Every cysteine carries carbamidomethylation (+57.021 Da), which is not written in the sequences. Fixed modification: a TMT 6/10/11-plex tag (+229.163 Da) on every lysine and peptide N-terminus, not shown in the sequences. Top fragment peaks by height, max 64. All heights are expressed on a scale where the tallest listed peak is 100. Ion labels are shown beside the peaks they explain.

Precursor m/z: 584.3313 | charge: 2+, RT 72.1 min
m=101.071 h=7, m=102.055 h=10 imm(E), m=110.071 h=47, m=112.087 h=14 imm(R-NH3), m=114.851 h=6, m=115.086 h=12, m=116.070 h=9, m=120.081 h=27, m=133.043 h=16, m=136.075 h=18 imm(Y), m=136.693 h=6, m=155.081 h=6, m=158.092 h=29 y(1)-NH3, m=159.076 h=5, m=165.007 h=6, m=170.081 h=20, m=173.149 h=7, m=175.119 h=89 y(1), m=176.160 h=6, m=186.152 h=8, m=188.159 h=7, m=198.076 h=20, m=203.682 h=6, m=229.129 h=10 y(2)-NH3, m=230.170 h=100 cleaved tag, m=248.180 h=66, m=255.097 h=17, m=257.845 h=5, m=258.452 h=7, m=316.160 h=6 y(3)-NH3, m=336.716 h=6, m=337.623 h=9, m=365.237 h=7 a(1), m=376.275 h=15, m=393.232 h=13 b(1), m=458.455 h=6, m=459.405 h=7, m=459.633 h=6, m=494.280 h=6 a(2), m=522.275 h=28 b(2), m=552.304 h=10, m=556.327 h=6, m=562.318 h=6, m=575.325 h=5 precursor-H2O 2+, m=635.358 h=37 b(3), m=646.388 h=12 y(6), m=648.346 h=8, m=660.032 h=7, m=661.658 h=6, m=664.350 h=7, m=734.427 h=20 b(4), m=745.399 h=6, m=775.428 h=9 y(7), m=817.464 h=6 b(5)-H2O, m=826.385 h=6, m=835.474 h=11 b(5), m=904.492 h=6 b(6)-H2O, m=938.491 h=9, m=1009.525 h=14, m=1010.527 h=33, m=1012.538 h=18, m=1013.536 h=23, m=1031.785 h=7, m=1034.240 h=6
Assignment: YELVTSAR
Posterior probability: 99%
Next best: none close
Chemical formula: C49[13C]4H87N12[15N]O16 | Calculated monoisotopic mass: 1166.6498 Da | Intensity explained: 45% | Protein match: Cytochrome P450 20A1 (Cyp20a1, Q8BKE6) | Position in protein: 444-451 | Stretches of unproven order: S6-A7

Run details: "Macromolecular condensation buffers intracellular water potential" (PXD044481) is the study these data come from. Organism: Mus musculus. Sample details: material: primary lung fibroblasts; tmt channels: control, hypoosmotic, hyperosmotic, low temperature, high temperature (duplicates) mixed in one run. The protease used was trypsin. Data were collected with HCD fragmentation on Q Exactive.